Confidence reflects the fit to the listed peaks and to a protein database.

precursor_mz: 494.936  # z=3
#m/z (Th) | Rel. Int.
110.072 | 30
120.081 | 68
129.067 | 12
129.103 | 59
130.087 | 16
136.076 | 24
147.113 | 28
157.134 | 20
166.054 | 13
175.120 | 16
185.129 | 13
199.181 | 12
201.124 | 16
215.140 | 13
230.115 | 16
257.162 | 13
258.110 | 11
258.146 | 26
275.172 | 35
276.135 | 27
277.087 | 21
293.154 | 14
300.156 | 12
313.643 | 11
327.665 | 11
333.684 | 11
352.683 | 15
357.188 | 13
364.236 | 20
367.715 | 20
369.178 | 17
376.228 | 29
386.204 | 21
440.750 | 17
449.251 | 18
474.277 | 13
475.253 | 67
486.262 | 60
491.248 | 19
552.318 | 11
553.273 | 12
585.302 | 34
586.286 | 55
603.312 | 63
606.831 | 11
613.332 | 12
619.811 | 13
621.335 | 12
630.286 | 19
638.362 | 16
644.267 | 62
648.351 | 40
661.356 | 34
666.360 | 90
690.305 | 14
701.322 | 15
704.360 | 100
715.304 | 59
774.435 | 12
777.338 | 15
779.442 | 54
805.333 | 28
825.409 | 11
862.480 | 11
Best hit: LLHTSNITQAEQK
Confidence in the match: secure, 99%
PTMs: none
Calculated mass: 1481.7838 Da
Bond coverage: 8 of 12
Precursor neutral mass: 1481.786 Da
Peak assignments: y6 (704.360), b6 (666.360), y4 (475.253), y5 (603.312), y1-18 (129.103), y5-17 (586.286), b7 (779.442), b6-18 (648.351), y2 (275.172), y5-18 (585.302), imm H (110.072), y1 (147.113), y2-17 (258.146), y3-18 (386.204), b3 (364.236), b8^2 (440.750), internal TQ (230.115), y1-17 (130.087), a6 (638.362), y6^2 (352.683), y5-18^2 (293.154), y11-18^2 (619.811), y2-18 (257.162), internal IT (215.140), a2 (199.181), internal EQ (258.110), b6^2 (333.684), b8-18 (862.480), b5 (552.318)

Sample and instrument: Sample conditions: organism: Montipora capitata; material: skeletal matrix; treatment: non-bleached. For digestion, trypsin was used. The measurements used Q Exactive as the mass spectrometer and HCD for fragmentation.